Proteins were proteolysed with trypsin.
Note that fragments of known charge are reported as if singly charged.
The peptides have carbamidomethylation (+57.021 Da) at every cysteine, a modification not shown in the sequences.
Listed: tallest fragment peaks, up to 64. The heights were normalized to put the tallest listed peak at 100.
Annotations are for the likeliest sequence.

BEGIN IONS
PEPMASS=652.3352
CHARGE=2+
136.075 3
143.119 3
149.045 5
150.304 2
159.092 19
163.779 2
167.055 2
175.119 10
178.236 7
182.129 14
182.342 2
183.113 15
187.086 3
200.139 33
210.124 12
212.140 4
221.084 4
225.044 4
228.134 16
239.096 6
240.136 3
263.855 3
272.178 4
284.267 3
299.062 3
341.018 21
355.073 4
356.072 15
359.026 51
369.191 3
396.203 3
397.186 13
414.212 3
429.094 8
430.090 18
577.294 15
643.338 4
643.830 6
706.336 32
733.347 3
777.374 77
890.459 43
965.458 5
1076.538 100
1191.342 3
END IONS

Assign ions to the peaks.
159.092: imm(W) | 175.119: y_1+ | 200.139: a_2+ | 210.124: b_2-H2O+ | 228.134: b_2+ | 396.203: b_3-H2O+ | 397.186: b_3-NH3+ | 414.212: b_3+ | 577.294: y_5+ | 706.336: y_6+ | 777.374: y_7+ | 890.459: y_8+ | 1076.538: y_9+

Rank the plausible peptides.
QVWLAEEATTR, probability 99%

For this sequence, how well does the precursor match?
m/z calculated: 652.3357. Resulting error: -0.7 ppm.

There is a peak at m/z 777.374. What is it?
The ion y_7+ accounts for m/z 777.374: the last 7 residues (AEEATTR), charge 1+.

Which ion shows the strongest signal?
Peak at m/z 1076.538, assigned y_9+: the last 9 residues (WLAEEATTR), charge 1+.